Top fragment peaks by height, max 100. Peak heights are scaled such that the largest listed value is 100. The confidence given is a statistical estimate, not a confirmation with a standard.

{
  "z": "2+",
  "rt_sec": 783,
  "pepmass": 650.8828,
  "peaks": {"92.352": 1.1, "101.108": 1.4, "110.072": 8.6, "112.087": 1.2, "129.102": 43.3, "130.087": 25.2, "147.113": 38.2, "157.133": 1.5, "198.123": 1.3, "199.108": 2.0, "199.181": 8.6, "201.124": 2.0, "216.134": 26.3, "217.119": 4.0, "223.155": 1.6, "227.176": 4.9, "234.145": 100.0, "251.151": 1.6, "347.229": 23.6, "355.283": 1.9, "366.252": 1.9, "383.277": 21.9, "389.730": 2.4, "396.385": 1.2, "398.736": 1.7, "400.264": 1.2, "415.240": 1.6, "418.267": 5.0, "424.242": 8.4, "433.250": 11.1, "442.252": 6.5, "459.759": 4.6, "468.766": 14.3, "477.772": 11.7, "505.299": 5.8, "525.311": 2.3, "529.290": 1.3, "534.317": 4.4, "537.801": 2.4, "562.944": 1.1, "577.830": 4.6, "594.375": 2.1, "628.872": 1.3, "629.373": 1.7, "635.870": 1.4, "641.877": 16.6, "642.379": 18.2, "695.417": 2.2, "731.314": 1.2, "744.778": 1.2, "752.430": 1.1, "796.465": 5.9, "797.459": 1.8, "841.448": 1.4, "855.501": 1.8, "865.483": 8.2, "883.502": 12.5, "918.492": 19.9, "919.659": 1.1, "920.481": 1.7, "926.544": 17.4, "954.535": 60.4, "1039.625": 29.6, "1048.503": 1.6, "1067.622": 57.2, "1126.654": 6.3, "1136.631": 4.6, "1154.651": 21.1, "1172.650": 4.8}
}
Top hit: LLRPNTTSALSK [0.99]
Mods: none; Monoisotopic mass: 1299.7510 Da; Explained intensity: 92%; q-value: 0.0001; Order not fixed by the main ion series: P4-N5
Assigned peaks:
m/z 147.113: y1
m/z 234.145: y2
m/z 347.229: y3
m/z 418.267: y4
m/z 505.299: y5
m/z 918.492: y9
m/z 537.801: y10^2+
m/z 227.176: b2
m/z 383.277: b3
m/z 594.375: b5
m/z 695.417: b6
m/z 796.465: b7
m/z 398.736: b7^2+
m/z 883.502: b8
m/z 442.252: b8^2+
m/z 954.535: b9
m/z 477.772: b9^2+
m/z 1067.622: b10
m/z 534.317: b10^2+
m/z 1154.651: b11
m/z 577.830: b11^2+
m/z 129.102: y1-H2O
m/z 130.087: y1-NH3
m/z 216.134: y2-H2O
m/z 217.119: y2-NH3
m/z 529.290: y10-NH3^2+
m/z 366.252: b3-NH3
m/z 389.730: b7-H2O^2+
m/z 865.483: b8-H2O
m/z 433.250: b8-H2O^2+
m/z 468.766: b9-H2O^2+
m/z 525.311: b10-H2O^2+
m/z 1136.631: b11-H2O
m/z 199.181: a2
m/z 355.283: a3
m/z 855.501: a8
m/z 926.544: a9
m/z 1039.625: a10
m/z 1126.654: a11
m/z 641.877: prec-H2O^2+
m/z 642.379: prec-NH3^2+
m/z 201.124: int. LS
m/z 101.108: immonium K
m/z 112.087: immonium R-NH3

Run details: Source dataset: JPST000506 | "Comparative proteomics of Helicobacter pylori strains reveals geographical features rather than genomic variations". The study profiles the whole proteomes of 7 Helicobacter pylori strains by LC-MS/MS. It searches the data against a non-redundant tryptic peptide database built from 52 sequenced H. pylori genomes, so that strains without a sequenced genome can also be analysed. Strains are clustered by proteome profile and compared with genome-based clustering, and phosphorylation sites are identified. The sample: organism: Helicobacter pylori. Protease for the digest: trypsin.